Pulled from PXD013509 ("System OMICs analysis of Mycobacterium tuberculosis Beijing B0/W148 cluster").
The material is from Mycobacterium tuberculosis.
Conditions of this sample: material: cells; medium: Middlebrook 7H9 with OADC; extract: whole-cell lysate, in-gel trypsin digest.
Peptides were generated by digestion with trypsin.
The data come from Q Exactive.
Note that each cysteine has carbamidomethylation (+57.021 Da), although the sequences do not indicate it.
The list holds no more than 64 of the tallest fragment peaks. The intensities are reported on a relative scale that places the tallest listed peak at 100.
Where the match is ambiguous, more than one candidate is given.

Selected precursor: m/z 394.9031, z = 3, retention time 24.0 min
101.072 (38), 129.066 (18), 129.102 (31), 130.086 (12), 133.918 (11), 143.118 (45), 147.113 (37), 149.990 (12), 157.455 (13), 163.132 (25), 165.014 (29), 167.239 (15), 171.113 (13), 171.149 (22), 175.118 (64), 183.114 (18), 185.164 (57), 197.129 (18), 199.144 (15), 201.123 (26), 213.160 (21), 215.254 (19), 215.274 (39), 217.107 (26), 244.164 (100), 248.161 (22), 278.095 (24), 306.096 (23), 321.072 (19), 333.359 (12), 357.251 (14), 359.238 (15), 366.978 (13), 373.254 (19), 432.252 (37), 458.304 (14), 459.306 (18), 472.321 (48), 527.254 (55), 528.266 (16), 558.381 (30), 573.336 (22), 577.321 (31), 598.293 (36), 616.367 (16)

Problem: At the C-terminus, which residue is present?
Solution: R (arginine).

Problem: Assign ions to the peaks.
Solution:
mz,ion
175.118,y1
373.254,y3
472.321,y4
527.254,b5
598.293,b6

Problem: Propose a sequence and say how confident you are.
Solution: RGTPDAIVVVR (confidence 99%)

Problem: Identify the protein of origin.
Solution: Threonine--tRNA ligase (thrS, P9WFT5), residues 41 to 51.

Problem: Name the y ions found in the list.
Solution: y1, y3 and y4.

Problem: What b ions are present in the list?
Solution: b5 and b6.